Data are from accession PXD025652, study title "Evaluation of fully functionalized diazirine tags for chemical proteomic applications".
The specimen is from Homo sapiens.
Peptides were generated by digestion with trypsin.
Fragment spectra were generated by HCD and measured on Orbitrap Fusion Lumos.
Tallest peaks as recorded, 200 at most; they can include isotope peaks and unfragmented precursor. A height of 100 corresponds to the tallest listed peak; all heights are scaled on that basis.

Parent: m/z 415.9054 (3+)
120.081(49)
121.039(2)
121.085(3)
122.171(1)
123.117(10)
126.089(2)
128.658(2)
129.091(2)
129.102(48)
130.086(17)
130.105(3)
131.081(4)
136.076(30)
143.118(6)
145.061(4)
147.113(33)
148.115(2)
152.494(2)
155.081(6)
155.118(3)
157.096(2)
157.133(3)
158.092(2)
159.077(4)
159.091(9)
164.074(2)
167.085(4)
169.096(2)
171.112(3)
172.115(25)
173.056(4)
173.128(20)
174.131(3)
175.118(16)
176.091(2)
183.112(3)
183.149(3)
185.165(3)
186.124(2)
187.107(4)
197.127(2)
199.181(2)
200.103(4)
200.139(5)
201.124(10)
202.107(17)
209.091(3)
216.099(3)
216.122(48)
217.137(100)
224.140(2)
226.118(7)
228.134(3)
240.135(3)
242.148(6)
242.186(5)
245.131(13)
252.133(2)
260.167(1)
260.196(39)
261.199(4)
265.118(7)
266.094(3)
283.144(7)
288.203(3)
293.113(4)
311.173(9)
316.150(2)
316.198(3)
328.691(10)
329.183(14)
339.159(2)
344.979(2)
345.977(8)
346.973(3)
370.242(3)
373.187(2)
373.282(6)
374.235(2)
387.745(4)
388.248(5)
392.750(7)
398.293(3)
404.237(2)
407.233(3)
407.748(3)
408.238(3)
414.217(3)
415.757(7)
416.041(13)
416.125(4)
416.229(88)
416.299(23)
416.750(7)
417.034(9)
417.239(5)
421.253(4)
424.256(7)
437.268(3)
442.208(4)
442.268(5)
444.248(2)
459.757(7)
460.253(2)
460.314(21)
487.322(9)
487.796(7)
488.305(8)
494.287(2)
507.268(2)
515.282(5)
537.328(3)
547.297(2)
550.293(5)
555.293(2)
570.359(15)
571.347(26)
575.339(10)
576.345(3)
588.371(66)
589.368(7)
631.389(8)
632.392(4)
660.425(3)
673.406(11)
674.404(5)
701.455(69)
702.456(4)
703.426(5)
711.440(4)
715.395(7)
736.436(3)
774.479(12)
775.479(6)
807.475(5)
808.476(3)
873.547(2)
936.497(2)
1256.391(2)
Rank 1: DGVTVAKSIDLK (fairly high)
Elemental formula: C54H96N14O19
Calculated monoisotopic mass: 1244.6976 Da
Precursor mass error: -2.6 ppm
Share of listed intensity explained: 18%
Cleavages seen: 9 of 11
Precursor neutral mass: 1244.694 Da
Order taken from the database: D1-G2, I9-D10
Fragment ions:
y1-18	129.102
y1-17	130.086
y1-18 isotope	130.105
a2	145.061
y1	147.113
y1 isotope	148.115
b2	173.056
y2-18	242.186
y2	260.196
y2 isotope	261.199
y7(2+)	387.745
y8(2+)	437.268
y9(2+)	487.796
y4	488.305
y10(2+)	537.328
b11(2+)	550.293
y5	575.339
y5 isotope	576.345
y6	703.426
y7	774.479
y7 isotope	775.479
y8	873.547